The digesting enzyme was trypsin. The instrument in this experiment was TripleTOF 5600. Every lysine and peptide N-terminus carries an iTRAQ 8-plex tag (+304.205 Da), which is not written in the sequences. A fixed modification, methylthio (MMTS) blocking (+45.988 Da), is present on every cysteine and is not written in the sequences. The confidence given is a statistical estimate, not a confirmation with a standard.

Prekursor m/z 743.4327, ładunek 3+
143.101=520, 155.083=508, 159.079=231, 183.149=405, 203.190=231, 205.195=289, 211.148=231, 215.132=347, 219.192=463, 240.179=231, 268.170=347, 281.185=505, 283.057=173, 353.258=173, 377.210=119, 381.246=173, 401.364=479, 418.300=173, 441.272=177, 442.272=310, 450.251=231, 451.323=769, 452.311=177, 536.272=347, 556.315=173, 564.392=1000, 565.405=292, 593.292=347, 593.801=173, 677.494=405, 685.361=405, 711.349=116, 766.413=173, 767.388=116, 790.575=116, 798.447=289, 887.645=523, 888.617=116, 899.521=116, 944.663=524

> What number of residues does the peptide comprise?
Residues: 15.

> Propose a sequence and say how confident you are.
HNELTGDNVGPLILK
Est. probability: 0.99
Lower-ranked matches: n/a

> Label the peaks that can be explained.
{"155.083": "int(GP)", "183.149": "int(PL-CO)", "211.148": "int(PL)", "442.272": "b1", "450.251": "b5++", "451.323": "y1", "536.272": "b7++", "556.315": "b2", "564.392": "y2", "593.292": "b8++", "677.494": "y3", "685.361": "b3", "711.349": "b11-NH3++", "767.388": "b12-H2O++", "790.575": "y4", "798.447": "b4", "887.645": "y5", "944.663": "y6"}

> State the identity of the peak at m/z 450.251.
m/z 450.251 corresponds to b5++, i.e. the first 5 residues (HNELT), charge 2+.

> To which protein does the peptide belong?
CDGSH iron-sulfur domain-containing protein 2 (CISD2, Q8N5K1), residues 117 to 131.

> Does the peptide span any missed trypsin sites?
It has none.

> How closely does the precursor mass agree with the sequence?
From the calculated m/z, 743.4335, an error of -1.0 ppm follows.